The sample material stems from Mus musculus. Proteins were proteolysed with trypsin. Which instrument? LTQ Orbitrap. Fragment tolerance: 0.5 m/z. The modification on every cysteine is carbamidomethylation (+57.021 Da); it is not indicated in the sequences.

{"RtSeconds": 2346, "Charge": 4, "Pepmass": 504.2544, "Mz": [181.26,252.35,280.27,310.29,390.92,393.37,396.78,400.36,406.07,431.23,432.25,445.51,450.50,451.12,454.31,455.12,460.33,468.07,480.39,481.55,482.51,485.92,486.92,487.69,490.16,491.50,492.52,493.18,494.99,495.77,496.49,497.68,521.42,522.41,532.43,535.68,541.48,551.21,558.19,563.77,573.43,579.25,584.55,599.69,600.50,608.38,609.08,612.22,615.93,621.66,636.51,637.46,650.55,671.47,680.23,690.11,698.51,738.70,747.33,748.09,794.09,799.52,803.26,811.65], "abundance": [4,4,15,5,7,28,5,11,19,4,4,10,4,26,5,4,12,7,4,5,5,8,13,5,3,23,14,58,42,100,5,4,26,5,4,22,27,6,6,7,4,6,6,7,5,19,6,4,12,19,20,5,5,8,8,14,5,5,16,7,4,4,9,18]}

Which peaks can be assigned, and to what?
280.27: y2
393.37: y3
406.07: b10^3
460.33: b11^3
521.42: y4
522.41: y4 13C
541.48: b13^3
608.38: b10^2
636.51: y5
690.11: b11^2
747.33: b12^2
799.52: y6
811.65: b13^2

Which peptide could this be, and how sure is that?
K(+6)EPFFHGHDNYDQLVR(+6), near certain

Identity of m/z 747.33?
The peak at m/z 747.33 is assigned to b12^2, which represents the first 12 residues (KEPFFHGHDNYD), charge 2+.